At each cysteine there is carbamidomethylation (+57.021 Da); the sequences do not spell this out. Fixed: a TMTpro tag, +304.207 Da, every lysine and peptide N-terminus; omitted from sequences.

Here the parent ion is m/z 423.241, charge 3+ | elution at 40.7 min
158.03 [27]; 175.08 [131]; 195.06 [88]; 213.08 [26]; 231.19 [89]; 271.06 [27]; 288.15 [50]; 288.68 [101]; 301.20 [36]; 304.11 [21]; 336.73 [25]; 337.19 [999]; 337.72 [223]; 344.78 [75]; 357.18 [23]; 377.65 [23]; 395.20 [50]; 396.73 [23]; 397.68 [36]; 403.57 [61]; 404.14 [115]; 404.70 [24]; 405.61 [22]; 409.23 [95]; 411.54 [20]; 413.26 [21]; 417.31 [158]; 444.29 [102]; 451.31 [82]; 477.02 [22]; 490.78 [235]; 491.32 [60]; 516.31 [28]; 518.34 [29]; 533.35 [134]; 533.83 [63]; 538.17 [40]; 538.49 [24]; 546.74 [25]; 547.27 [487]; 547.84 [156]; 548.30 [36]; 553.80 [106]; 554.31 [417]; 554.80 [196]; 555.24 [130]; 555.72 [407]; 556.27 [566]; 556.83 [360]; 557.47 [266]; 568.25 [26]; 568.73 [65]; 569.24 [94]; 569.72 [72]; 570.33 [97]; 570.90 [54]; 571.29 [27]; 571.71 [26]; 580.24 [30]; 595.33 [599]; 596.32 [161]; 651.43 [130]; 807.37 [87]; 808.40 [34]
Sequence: RPDGSYIR - almost certain
Formula: C49[13C]7H91N15[15N]2O16
Species: Streptomyces formicae
Residues whose order the peaks leave open: P2-D3, G4-S5
Assigned peaks: 337.19 [b(3)^2], 595.33 [y(5)], 547.27 [b(7)^2], 490.78 [b(6)^2], 596.32 [y(5)+i], 417.31 [precursor-18^3], 175.08 [y(1)], 404.14 [y(7)^2], 409.23 [b(5)^2], 231.19 [b(1)^2], 807.37 [y(7)], 451.31 [y(3)], 288.15 [y(2)], 808.40 [y(7)+i]

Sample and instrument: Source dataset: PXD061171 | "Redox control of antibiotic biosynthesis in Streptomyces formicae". The sample material stems from Streptomyces formicae. Sample details: material: whole-cell biomass; medium: SFM agar; time: 5 days growth. For digestion, trypsin was used. MS/MS on Orbitrap Eclipse, fragmentation by CID. Low-resolution MS/MS; allow 0.5 m/z on fragment masses.